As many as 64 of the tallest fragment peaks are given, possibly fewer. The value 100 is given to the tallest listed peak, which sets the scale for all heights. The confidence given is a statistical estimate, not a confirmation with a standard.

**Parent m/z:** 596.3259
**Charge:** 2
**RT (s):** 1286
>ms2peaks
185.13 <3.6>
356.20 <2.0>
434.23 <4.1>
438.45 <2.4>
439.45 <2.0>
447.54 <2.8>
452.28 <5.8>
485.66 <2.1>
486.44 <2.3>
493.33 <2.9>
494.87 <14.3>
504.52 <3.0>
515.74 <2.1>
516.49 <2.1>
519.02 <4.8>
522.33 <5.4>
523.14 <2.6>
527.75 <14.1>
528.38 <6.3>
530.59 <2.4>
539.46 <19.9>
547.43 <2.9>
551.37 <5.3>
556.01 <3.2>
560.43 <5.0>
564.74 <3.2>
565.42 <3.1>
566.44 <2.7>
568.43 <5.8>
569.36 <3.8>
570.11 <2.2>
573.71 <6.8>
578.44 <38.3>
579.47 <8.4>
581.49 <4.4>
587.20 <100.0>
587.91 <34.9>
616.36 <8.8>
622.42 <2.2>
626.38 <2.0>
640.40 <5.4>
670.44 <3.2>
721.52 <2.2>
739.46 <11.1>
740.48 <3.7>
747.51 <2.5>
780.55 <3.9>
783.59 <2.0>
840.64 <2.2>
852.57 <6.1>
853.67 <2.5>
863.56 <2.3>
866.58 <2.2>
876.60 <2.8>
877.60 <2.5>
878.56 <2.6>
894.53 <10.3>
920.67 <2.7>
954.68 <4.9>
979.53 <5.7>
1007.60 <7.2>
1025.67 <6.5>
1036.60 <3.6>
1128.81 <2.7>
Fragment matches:
m/z 587.20: prec-H2O++
m/z 894.53: b9+
m/z 1025.67: y10+
m/z 522.33: b5+
m/z 780.55: b8+
m/z 185.13: y1+
m/z 670.44: y6+
m/z 565.42: y5-H2O+
m/z 876.60: b9-H2O+
m/z 783.59: y7+
Hits:
1) R[Label:13C(6)15N(4)]ANGLSGNNIR[Label:13C(6)15N(4)] [very high, 99%]
Chemical formula: C34[13C]12H82N12[15N]8O16 | Theoretical neutral mass: 1190.6383 Da | Error: -0.9 ppm | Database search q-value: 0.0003 | Protein's organism: Staphylococcus aureus | Precursor neutral mass: 1190.637 Da | Order taken from the database: A2-G4, S6-N8

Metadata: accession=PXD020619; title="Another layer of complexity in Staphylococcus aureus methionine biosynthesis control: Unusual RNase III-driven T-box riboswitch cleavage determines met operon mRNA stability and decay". organism=Staphylococcus aureus subsp. aureus str. Newman. The digestion used trypsin. Fragmentation technique: CID. Low-resolution MS/MS; allow 0.5 m/z on fragment masses.